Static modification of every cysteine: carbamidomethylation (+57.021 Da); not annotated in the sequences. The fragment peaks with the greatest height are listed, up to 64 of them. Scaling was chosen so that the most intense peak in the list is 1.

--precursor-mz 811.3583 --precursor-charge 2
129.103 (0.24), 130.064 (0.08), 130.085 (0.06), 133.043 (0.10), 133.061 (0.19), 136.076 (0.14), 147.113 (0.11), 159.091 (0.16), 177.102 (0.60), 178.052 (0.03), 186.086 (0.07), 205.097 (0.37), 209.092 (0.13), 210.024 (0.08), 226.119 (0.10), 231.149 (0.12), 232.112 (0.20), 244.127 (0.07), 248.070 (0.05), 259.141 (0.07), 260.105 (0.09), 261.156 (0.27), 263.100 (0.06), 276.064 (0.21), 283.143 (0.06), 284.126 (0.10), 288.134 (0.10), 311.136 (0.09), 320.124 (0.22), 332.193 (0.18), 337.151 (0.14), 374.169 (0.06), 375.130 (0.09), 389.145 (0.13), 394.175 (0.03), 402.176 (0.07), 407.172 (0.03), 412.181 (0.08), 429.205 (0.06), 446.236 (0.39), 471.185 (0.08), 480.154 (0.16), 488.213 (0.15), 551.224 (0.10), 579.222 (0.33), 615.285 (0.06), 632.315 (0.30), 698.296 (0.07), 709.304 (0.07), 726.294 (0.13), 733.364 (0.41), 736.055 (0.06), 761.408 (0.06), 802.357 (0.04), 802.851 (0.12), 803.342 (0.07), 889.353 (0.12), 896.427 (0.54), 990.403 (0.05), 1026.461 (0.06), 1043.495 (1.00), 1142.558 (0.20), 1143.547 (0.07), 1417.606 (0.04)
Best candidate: GFDCVFYTWNANK
Posterior probability: 99%
Mods: only the fixed ones; Theoretical neutral mass: 1620.7031 Da; Precursor mass error: -0.7 ppm; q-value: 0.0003; Taxon: Dictyostelium discoideum; Neutral mass: 1620.702 Da
Fragment assignments:
y1: 147.11
y2: 261.16
y3: 332.19
y4: 446.24
y5: 632.32
y6: 733.36
y7: 896.43
y8: 1043.50
y9: 1142.56
b2: 205.10
b3: 320.12
b4: 480.15
b5: 579.22
b6: 726.29
b7: 889.35
b8: 990.40
y1-H2O: 129.10
y1-NH3: 130.09
y2-NH3: 244.13
y4-NH3: 429.21
y5-NH3: 615.29
y8-NH3: 1026.46
a2: 177.10
a6: 698.30
p-H2O^2+: 802.36
p-NH3^2+: 802.85
internal NA: 186.09
internal CV-CO: 232.11
internal DC-CO: 248.07
internal CV: 260.11
internal FD: 263.10
internal DC: 276.06
internal TW: 288.13
internal DCV: 375.13
internal TWN: 402.18
internal CVF: 407.17
imm(C(cam)): 133.04
imm(Y): 136.08
imm(W): 159.09

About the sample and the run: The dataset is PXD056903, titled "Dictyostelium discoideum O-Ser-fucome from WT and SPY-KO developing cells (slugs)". The sample comes from Dictyostelium discoideum. The digestion used trypsin. Measured on Q Exactive Plus (HCD).